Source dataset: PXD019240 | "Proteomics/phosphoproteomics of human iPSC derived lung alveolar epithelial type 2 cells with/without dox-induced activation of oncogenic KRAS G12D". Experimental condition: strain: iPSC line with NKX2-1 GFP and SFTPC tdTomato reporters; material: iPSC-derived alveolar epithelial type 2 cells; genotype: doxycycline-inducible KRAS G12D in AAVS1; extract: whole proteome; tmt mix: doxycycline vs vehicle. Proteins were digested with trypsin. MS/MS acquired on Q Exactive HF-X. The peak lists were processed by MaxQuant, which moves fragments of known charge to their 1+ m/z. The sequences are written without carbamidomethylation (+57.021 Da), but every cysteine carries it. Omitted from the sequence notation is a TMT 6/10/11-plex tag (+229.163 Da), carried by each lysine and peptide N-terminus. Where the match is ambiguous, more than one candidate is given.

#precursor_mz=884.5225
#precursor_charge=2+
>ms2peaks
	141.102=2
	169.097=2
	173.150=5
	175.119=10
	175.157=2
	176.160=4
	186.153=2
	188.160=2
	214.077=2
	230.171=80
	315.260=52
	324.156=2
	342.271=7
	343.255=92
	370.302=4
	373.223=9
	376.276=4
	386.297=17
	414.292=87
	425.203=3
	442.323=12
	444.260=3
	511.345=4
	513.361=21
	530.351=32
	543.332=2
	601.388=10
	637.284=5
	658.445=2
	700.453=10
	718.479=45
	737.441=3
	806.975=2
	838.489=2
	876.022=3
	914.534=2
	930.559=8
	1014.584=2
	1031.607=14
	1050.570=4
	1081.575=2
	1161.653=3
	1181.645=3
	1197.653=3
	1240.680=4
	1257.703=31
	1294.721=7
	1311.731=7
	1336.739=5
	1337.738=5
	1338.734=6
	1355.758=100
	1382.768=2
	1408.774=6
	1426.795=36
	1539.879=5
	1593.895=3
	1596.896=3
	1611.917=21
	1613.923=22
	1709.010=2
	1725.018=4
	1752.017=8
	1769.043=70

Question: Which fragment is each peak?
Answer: 175.119 y1+ +R, 718.479 y4+ +SKV, 930.559 y6+ +PD, 1031.607 y7+ +T, 1257.703 y9+ +PE, 343.255 b1+ +I, 414.292 b2+ +A, 511.345 b3+ +P, 737.441 b5+ +PE, 838.489 b6+ +T, 1050.570 b8+ +PD, 1014.584 y7-NH3+, 1240.680 y9-NH3+, 1336.739 y10-H2O+, 1337.738 y10-NH3+, 1408.774 y11-NH3+, 315.260 a1+, 386.297 a2+, 141.102 int(AP-CO), 169.097 int(AP), 324.156 int(PPE), 425.203 int(PPET), 637.284 int(PPETPD), 230.171 intact tag, 1338.734 y10-NH3+ isotope

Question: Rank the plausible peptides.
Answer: IAPPETPDSKVR (high, 99%)

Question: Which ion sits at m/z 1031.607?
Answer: The signal at m/z 1031.607 is annotated y7+: the last 7 residues (TPDSKVR), charge 1+.

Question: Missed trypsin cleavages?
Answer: Missed cleavage count: 1; located after K10.

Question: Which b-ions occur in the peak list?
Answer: b1, b2, b3, b5, b6 and b8.